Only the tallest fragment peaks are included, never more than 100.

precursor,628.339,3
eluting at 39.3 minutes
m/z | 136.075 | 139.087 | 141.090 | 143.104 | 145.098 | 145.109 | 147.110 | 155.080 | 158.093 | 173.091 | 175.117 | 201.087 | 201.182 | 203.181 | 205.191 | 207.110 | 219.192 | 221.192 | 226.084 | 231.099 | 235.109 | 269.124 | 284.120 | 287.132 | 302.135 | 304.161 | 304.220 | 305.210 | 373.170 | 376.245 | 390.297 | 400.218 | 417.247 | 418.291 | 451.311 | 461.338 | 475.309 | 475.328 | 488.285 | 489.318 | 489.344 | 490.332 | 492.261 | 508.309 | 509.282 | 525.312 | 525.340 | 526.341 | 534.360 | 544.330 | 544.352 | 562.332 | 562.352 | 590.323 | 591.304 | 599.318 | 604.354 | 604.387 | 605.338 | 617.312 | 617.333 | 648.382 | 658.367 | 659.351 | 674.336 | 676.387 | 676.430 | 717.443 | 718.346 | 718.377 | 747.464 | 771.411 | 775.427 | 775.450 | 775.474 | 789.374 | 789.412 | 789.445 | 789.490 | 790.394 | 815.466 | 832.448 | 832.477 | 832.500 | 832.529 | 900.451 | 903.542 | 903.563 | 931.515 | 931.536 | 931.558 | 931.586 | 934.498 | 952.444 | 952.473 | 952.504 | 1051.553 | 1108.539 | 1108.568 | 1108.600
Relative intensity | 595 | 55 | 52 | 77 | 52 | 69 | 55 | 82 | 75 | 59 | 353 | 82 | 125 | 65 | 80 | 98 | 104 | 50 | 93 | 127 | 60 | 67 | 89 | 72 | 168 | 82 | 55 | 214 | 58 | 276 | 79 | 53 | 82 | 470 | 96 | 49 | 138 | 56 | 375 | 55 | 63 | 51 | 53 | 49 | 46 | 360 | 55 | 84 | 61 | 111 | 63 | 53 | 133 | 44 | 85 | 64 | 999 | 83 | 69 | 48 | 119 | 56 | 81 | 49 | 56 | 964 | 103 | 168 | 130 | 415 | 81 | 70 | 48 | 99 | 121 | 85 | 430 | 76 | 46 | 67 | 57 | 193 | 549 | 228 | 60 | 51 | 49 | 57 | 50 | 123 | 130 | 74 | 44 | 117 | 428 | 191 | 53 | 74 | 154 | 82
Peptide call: (itraq8)-LGSNVGVYATEALER, probability 0.99
Modifications: an iTRAQ 8-plex tag on the N-terminus
Calculated mass: 1882.0103 Da
Explained intensity: 52%
Bond coverage: 14 of 14
Protein match: Hemoglobin subunit alpha (HBQ1, A0ABI7WJE1)
Observed mass: 1881.995 Da
Residues whose order the peaks leave open: none
Peaks accounted for: immonium Y 136.075 | internal-AT-CO 145.098 | internal-AT-H2O 155.080 | y1-NH3 158.093 | internal-AT 173.091 | y1 175.117 | internal-EA 201.087 | internal-TE 231.099 | internal-YA 235.109 | y2-NH3 287.132 | internal-ATE 302.135 | y2 304.161 | internal-ATEA 373.170 | a1 390.297 | y3-NH3 400.218 | y3 417.247 | b1 418.291 | b2 475.309 | y4 488.285 | a3 534.360 | b3-H2O 544.330 | b3 562.352 | y5-H2O 599.318 | y5 617.333 | b4 676.387 | y6 718.377 | a5 747.464 | y7-H2O 771.411 | b5 775.450 | y7 789.412 | b6-NH3 815.466 | b6 832.477 | a7 903.563 | b7 931.558 | y8 952.473 | y9 1051.553 | y10 1108.568

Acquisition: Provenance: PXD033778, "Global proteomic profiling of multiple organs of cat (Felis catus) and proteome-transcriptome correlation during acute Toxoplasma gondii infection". The biological material was derived from Felis catus. Tissue lysed in urea/thiourea, trypsin digestion, 8-plex iTRAQ labelling, SCX into 20 fractions, nanoLC on C18, TripleTOF 5600 data-dependent acquisition. Recorded for this sample: time: 7 days post-infection. Protein digestion was performed with trypsin. These spectra were measured on TripleTOF 5600.